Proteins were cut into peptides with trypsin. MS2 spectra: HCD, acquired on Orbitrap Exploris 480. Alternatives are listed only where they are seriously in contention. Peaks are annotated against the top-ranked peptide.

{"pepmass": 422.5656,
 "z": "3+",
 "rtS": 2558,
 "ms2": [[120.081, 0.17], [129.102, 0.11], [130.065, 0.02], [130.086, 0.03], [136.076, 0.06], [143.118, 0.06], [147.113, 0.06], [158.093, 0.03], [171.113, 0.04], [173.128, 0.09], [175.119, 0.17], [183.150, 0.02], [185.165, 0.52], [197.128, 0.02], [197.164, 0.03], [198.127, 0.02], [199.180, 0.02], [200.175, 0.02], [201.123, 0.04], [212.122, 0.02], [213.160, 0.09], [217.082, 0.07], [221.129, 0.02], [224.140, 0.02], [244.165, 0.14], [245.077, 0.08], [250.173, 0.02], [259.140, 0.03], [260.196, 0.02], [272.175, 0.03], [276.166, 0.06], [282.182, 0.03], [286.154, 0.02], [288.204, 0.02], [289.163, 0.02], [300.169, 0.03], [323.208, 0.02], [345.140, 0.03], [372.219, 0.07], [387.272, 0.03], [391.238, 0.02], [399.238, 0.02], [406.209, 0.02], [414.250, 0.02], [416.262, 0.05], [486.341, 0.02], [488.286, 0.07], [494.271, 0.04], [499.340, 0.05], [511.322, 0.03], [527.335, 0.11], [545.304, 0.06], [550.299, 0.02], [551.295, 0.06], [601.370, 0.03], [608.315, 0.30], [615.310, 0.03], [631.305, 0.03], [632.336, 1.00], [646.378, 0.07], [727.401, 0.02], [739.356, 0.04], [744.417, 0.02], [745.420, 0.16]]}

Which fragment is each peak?
175.12 (y1); 276.17 (y2); 212.12 (y3²⁺); 494.27 (y4); 551.30 (y5); 608.32 (y6); 739.36 (y7); 414.25 (b3); 527.34 (b4); 158.09 (y1-NH3); 259.14 (y2-NH3); 406.21 (y3-NH3); 200.18 (a2); 499.34 (a4); 399.24 (int(VWI)); 120.08 (F immonium)

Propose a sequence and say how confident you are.
KVWIMGGAFTR [firm]